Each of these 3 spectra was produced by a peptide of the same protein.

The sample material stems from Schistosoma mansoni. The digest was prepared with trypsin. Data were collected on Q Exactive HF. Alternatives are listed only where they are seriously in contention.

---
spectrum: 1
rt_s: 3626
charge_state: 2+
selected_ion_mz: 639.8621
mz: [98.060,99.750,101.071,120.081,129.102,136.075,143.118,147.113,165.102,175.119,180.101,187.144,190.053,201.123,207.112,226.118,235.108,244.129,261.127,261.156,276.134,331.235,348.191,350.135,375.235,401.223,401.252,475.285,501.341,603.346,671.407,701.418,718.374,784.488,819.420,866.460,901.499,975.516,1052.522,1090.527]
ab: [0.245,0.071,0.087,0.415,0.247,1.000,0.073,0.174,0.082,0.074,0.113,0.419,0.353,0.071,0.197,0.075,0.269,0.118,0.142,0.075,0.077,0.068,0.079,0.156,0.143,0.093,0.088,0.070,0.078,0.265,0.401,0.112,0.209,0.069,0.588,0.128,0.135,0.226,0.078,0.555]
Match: YALM[+15.9949]LPVTLNK
Chance of being right: 0.90
Peak annotations: 129.102: y1-18 | 136.075: imm(Y) | 147.113: y1 | 207.112: a2 | 235.108: b2 | 244.129: y2-17 | 261.156: y2 | 348.191: b3 | 475.285: y4 | 671.407: y6 | 784.488: y7

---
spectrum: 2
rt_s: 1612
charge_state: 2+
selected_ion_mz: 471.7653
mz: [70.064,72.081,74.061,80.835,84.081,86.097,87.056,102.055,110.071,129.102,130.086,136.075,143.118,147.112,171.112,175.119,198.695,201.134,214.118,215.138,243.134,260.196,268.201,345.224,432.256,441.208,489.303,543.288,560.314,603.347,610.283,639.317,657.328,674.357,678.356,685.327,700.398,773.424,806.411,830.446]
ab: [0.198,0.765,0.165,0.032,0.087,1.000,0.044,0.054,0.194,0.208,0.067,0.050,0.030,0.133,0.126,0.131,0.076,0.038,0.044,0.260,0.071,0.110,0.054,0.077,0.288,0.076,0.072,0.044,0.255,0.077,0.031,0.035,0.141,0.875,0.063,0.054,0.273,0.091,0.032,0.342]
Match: LEPNTQLK
Chance of being right: 0.99
Peak annotations: 70.064: imm(P) | 74.061: imm(T) | 84.081: imm(K-17) | 86.097: imm(L/I) | 87.056: imm(N) | 102.055: imm(E) | 129.102: y1-18 | 130.086: y1-17 | 147.112: y1 | 215.138: a2 | 243.134: b2 | 260.196: y2 | 441.208: internal PNTQ | 489.303: y4 | 603.347: y5 | 700.398: y6
Likely also present: LGVNQSAVR, charge 2, m/z 472.27; its peaks: 171.112: b2 | 175.119: y1 | 345.224: y3 | 432.256: y4 | 560.314: y5 | 674.357: y6 | 773.424: y7 | 830.446: y8

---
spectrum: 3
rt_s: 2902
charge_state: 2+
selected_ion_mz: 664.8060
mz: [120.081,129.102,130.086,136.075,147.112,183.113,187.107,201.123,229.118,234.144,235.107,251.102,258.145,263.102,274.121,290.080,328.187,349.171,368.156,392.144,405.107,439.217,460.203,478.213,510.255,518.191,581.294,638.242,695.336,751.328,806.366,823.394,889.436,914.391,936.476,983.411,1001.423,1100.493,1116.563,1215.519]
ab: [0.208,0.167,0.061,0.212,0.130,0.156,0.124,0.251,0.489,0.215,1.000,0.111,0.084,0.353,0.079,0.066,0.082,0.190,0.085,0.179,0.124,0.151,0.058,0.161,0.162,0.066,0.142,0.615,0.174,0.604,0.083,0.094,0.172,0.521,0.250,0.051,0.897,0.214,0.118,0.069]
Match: LDVSYLC[+57.0215]EDSK
Chance of being right: 0.99
Peak annotations: 129.102: y1-18 | 130.086: y1-17 | 136.075: imm(Y) | 147.112: y1 | 187.107: internal VS | 201.123: a2 | 229.118: b2 | 234.144: y2 | 251.102: internal SY | 274.121: internal LC[+57.0215] | 290.080: internal C[+57.0215]E | 328.187: b3 | 349.171: y3 | 405.107: internal C[+57.0215]ED | 460.203: y4-18 | 478.213: y4 | 518.191: internal LC[+57.0215]ED | 638.242: y5 | 751.328: y6 | 914.391: y7 | 983.411: y8-18 | 1001.423: y8 | 1100.493: y9 | 1215.519: y10

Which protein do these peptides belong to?
AP-2 complex subunit alpha (A0A3Q0KHN0).

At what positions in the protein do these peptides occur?
LDVSYLCEDSK (812-822), YALMLPVTLNK (825-835), LEPNTQLK (917-924).

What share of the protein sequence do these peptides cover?
30 of 949 residues; coverage 3%.